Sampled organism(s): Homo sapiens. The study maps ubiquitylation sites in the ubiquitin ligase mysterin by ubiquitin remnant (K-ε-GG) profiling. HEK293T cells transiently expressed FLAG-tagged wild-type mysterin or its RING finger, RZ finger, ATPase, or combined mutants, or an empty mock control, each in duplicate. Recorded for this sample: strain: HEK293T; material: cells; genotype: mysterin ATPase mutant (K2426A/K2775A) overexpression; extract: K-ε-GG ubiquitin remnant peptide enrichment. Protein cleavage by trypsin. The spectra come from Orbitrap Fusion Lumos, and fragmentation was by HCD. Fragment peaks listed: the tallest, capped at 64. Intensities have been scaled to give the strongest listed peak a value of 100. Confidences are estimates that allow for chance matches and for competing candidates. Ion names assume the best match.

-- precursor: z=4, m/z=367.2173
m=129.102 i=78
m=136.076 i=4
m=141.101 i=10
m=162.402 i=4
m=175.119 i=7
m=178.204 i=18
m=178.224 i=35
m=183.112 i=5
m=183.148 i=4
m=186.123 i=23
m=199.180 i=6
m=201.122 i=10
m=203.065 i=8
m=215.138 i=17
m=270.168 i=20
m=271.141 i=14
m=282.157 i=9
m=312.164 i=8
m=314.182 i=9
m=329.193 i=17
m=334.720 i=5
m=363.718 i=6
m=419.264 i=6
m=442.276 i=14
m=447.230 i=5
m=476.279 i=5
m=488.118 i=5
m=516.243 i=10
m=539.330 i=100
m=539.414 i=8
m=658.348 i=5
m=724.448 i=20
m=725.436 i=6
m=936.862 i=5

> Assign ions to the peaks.
175.119 y1 | 329.193 y3 | 442.276 y4 | 539.330 y5 | 270.168 y5^2 | 724.448 y7 | 419.264 y8^2 | 314.182 b2 | 516.243 b4 | 312.164 y3-NH3 | 186.123 GK internal | 203.065 SD internal

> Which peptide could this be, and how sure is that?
{"AK[GG]SDLLGKPLGPR": "almost certain"}

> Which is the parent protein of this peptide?
Ribonucleoprotein PTB-binding 1 (RAVER1, Q8IY67), residues 189 to 201.

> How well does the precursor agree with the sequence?
Calculated m/z: 367.2176; error: -0.8 ppm.

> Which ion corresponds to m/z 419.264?
You are looking at y8^2 at m/z 419.264, which corresponds to the last 8 residues (LGKPLGPR), charge 2+.

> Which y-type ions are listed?
y1, y3, y4, y5, y7 and y8.